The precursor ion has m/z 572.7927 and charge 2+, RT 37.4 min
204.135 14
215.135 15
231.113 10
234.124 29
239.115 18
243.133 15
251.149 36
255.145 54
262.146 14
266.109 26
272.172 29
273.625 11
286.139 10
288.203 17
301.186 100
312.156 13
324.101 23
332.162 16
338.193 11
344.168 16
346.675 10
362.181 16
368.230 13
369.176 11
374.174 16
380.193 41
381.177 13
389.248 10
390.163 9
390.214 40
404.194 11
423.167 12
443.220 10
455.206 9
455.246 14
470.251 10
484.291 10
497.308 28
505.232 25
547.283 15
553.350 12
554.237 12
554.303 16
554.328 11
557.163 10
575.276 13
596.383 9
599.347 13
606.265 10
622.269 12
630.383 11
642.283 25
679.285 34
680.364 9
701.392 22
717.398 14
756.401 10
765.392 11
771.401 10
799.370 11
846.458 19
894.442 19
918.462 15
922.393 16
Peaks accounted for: 204.135 is y2 +GK, 390.214 is y3 +W, 765.392 is y6 +LFD, 894.442 is y7 +E, 251.149 is b2 +IH, 380.193 is b3 +E, 362.181 is b3-H2O
Candidate: IHELFDWGK
Est. probability: 99%
Chemical formula: C55H77N13O14 | Calculated monoisotopic mass: 1143.5713 Da | Precursor mass error: -0.4 ppm | Matched intensity: 16% | Backbone bonds with an ion: 4 of 8

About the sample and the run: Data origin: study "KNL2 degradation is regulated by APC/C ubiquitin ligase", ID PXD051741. The sample material stems from Arabidopsis thaliana. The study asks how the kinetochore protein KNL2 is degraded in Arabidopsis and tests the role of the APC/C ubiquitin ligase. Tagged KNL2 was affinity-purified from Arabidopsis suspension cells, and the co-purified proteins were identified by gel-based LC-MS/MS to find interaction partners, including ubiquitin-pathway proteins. Conditions of this sample: extract: IgG bead affinity purification, in-gel tryptic digest. Cleavage enzyme: trypsin. Run on maXis.